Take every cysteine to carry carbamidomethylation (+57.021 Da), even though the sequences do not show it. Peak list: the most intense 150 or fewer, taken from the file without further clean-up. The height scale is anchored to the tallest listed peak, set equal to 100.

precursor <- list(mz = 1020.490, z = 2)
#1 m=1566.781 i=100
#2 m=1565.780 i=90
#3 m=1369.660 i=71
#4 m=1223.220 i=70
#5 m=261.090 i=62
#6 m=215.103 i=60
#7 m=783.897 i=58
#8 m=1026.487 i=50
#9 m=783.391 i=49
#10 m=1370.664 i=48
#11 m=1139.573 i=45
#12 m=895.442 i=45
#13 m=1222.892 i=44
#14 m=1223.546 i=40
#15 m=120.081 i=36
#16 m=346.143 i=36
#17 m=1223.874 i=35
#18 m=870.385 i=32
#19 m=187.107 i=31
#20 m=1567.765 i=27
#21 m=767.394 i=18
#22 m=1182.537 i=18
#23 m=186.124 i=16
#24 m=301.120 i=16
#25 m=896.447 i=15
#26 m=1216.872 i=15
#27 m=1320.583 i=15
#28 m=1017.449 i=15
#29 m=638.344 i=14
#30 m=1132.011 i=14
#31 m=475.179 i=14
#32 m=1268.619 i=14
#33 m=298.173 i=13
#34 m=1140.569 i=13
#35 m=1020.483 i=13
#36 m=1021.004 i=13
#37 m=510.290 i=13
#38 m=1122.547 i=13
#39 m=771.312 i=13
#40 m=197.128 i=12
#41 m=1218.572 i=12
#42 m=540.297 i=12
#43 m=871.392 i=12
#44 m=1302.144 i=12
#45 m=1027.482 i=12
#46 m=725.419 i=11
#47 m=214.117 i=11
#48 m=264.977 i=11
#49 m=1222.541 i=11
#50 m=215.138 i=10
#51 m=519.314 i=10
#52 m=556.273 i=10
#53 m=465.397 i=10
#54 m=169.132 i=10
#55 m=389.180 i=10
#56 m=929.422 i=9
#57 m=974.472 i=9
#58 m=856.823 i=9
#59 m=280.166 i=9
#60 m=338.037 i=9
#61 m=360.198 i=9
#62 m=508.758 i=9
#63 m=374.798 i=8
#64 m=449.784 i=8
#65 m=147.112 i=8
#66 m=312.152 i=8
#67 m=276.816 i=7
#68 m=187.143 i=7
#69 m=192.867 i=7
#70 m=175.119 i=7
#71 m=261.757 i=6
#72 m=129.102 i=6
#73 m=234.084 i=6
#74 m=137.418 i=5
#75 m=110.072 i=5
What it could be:
* N[Deamidated]VMEPVTELMQEQSYLK (firm)
Mods: deamidation on N1
Formula: C88H142N20O31S2
Bonds covered: 12 of 16
Organism: Homo sapiens
Measured neutral mass: 2038.965 Da
Residues whose order the peaks leave open: N1-V2, P5-V6, S14-L16
Marked peaks:
- y13+ 13C, 1566.781
- y13+, 1565.780
- y11+, 1369.660
- b2+, 215.103
- y13++ 13C, 783.897
- y8+, 1026.487
- y13++, 783.391
- y11+ 13C, 1370.664
- y9+, 1139.573
- y7+, 895.442
- b3+, 346.143
- a2+, 187.107
- y6+, 767.394
- y7+ 13C, 896.447
- y5+, 638.344
- b4+, 475.179
- y10+, 1268.619
- int PVT, 298.173
- y9+ 13C, 1140.569
- precursor++, 1020.483
- y4+, 510.290
- y9-NH3+, 1122.547
- int PVTEL, 540.297
- y8+ 13C, 1027.482
- int PVT-H2O, 280.166
- y1+, 147.112
- y1-H2O+, 129.102

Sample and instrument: Sample from Homo sapiens. Precursor fragmentation: HCD.